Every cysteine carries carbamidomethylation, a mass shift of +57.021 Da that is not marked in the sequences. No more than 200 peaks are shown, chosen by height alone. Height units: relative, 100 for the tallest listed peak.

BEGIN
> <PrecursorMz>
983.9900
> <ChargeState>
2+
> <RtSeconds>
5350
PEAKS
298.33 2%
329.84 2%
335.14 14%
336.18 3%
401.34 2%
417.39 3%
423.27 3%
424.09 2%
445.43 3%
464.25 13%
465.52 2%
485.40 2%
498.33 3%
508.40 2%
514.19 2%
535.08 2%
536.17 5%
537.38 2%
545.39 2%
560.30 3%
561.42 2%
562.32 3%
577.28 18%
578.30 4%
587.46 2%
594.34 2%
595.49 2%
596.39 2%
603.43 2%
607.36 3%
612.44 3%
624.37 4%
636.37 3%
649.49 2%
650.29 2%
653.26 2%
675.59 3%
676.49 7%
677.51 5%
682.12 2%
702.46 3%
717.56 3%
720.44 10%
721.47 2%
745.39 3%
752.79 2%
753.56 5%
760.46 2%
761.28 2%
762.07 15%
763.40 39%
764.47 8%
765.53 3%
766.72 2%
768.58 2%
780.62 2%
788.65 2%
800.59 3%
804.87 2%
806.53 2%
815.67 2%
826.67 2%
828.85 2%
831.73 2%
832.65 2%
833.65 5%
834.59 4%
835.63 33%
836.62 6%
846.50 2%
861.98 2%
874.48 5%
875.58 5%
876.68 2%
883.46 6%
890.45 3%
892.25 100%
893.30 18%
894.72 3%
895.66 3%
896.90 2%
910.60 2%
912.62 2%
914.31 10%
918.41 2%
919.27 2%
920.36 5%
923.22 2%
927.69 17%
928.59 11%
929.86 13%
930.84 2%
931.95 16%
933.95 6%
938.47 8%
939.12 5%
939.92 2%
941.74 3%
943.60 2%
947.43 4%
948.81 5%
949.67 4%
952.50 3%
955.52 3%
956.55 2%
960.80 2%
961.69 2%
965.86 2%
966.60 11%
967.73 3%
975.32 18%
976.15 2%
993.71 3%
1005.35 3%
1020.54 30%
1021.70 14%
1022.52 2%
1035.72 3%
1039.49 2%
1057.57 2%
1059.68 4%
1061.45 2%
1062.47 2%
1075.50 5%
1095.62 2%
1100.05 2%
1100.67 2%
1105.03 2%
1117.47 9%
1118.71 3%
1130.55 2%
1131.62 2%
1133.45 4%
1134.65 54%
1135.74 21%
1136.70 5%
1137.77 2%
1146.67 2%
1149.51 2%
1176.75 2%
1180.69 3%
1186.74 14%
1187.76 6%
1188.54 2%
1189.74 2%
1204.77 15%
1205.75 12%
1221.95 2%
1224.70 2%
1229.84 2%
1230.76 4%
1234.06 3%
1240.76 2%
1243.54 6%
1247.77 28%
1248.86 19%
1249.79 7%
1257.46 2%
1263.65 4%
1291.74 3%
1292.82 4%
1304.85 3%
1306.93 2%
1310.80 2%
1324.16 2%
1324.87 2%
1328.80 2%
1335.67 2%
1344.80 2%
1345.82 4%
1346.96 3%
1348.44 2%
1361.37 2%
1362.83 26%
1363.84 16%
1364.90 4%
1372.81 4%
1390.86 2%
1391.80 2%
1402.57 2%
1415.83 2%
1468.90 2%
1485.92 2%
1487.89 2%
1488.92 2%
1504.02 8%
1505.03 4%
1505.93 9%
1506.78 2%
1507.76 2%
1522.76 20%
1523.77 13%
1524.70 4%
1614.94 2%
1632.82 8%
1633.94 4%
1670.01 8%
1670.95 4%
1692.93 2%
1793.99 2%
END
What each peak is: 335.14 [y2]; 464.25 [y3]; 577.28 [y4]; 676.49 [y5]; 763.40 [y6]; 1020.54 [y8]; 1134.65 [y9]; 1247.77 [y10]; 1362.83 [y11]; 1522.76 [y12]; 762.07 [y12 2+]; 835.63 [y13 2+]; 927.69 [y15 2+]; 298.33 [b3]; 445.43 [b4]; 720.44 [b6]; 947.43 [b8]; 1075.50 [b9]; 1204.77 [b10]; 1291.74 [b11]; 1390.86 [b12]; 1632.82 [b14]; 560.30 [y4-NH3]; 745.39 [y6-H2O]; 874.48 [y7-H2O]; 1117.47 [y9-NH3]; 1230.76 [y10-NH3]; 1344.80 [y11-H2O]; 587.46 [b5-H2O]; 702.46 [b6-H2O]; 1057.57 [b9-H2O]; 1186.74 [b10-H2O]; 1372.81 [b12-H2O]; 417.39 [a4]; 892.25 [y14 2+ or y7]; 975.32 [p-H2O 2+]; 578.30 [y4 isotope]; 721.47 [b6 isotope]; 764.47 [y6 isotope]; 1021.70 [y8 isotope]; 1135.74 [y9 isotope]; 1205.75 [b10 isotope]; 1248.86 [y10 isotope]; 1363.84 [y11 isotope]; 1391.80 [b12 isotope]; 1523.77 [y12 isotope]; 1633.94 [b14 isotope]
Best match: IALFCDINKESVIECR, 99%
Modifications: only the fixed ones; Calculated mass: 1965.9652 Da; Precursor error: +0.1 ppm; Intensity explained: 57%; Residues the ladder does not order: A2-L3, C15-R16

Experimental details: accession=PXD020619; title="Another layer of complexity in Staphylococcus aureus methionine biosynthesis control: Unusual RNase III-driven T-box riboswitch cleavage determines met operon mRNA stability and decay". The sample derives from Staphylococcus aureus subsp. aureus str. Newman. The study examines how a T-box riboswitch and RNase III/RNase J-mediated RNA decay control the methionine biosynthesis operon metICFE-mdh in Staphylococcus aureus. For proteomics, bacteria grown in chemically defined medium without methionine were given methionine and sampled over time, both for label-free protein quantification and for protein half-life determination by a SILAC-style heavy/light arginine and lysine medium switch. The sample: strain: Newman; material: cells; medium: chemically defined medium without methionine; treatment: methionine addition after methionine deprivation; dose: 10 mM methionine; time: 60 min after methionine addition; method: Orbitrap Elite, label-free. Digestion was done with trypsin. Which fragmentation method? CID. MS2 resolution: low (0.5 m/z tolerance).